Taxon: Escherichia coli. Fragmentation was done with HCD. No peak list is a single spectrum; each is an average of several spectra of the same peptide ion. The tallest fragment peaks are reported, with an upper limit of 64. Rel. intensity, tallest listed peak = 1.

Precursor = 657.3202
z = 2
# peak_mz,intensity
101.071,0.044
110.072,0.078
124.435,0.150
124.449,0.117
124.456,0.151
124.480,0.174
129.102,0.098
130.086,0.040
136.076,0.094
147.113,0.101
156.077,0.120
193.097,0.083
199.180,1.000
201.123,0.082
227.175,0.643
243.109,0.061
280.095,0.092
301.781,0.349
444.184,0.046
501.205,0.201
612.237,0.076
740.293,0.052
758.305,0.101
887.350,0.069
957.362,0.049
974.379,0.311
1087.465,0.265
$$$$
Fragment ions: 156.077 [y1] | 243.109 [y2] | 444.184 [y4] | 501.205 [y5] | 758.305 [y7] | 887.350 [y8] | 974.379 [y9] | 1087.465 [y10] | 227.175 [b2] | 612.237 [y6-NH3] | 740.293 [y7-H2O] | 957.362 [y9-NH3] | 199.180 [a2] | 201.123 [internal-IS] | 101.071 [imm(Q)] | 110.072 [imm(H)]
Interpretation: IIISEEQGSNSH - 99%
Modifications: none
Share of listed intensity explained: 69%
Protein: Polyphosphate kinase (ppk, P0A7B1)